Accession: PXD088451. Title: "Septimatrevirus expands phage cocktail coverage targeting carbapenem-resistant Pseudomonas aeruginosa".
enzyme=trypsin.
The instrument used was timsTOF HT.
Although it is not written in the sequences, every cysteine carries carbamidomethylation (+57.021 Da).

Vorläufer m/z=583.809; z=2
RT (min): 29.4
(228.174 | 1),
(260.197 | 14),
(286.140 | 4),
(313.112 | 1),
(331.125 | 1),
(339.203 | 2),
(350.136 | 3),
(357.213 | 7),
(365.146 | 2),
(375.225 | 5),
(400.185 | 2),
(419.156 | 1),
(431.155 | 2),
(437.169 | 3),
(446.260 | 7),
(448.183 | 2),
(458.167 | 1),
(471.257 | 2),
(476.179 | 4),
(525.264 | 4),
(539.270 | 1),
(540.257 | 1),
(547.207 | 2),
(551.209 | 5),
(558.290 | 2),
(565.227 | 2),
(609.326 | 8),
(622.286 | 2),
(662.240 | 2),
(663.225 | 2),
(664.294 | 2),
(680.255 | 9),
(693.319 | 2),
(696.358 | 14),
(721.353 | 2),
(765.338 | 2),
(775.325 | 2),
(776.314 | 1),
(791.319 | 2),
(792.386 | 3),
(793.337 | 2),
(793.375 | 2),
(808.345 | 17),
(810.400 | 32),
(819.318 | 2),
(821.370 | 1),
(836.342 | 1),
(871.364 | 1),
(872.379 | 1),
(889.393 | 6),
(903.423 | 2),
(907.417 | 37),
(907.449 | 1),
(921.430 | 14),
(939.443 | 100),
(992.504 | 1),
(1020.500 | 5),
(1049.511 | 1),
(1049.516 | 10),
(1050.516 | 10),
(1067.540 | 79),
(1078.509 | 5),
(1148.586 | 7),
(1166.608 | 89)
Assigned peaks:
- y2, 260.197
- y3, 375.225
- y4, 446.260
- y5, 609.326
- y6, 696.358
- y7, 810.400
- y8, 939.443
- y9, 1067.540
- b2, 228.174
- b3, 357.213
- b4, 471.257
- b5, 558.290
- b6, 721.353
- b7, 792.386
- b8, 907.417
- b9, 1020.500
- y7-NH3, 793.375
- y8-H2O, 921.430
- y9-NH3, 1050.516
- y9-H2O(2+), 525.264
- b3-H2O, 339.203
- a9, 992.504
- parent, 1166.608
- int. ENS-H2O, 313.112
- int. ENS, 331.125
- int. YAD, 350.136
- int. NSY, 365.146
- int. SYAD, 437.169
Peptide call: VKENSYADIK (prob. 99%)
Modifications: none
Chemical formula: C51H83N13O18
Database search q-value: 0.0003
Measured neutral mass: 1165.603 Da
Residues the ladder does not order: none